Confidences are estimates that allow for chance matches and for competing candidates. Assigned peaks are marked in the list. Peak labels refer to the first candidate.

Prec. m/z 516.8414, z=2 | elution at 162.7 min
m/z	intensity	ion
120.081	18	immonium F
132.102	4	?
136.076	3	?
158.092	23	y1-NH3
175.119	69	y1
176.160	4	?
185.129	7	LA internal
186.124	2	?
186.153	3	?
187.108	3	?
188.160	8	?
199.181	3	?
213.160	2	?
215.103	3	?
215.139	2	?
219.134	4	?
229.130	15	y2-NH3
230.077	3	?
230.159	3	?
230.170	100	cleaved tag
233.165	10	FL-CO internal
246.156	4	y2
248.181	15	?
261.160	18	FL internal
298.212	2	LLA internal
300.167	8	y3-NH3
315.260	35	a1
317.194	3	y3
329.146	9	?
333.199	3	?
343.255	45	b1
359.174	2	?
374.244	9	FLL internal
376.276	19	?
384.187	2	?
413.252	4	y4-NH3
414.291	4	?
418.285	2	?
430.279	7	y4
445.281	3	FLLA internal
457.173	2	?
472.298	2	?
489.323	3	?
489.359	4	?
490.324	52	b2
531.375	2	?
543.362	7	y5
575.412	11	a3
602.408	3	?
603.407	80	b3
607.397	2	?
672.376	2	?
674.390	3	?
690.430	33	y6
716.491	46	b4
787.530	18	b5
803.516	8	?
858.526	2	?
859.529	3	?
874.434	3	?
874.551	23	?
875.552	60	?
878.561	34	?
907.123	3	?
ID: (tmt)-IFLLAAR
Confidence: almost certain, 99%
Modifications: a TMT 6/10/11-plex tag on the N-terminus | Precursor mass error: -1.2 ppm | Bond coverage: 6 of 6 | Species: Homo sapiens | Order not shown by the fragments: none

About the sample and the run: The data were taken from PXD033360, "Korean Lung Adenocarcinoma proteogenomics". Organism(s): Homo sapiens. Sample details: material: lung tissue; clinical group: never-smoker lung adenocarcinoma without EGFR or ALK alteration; extract: tryptic peptides, high-pH reversed-phase fraction, global proteome; fraction: 14. The proteins were cleaved with trypsin. Precursors were fragmented using HCD; instrument: Q Exactive.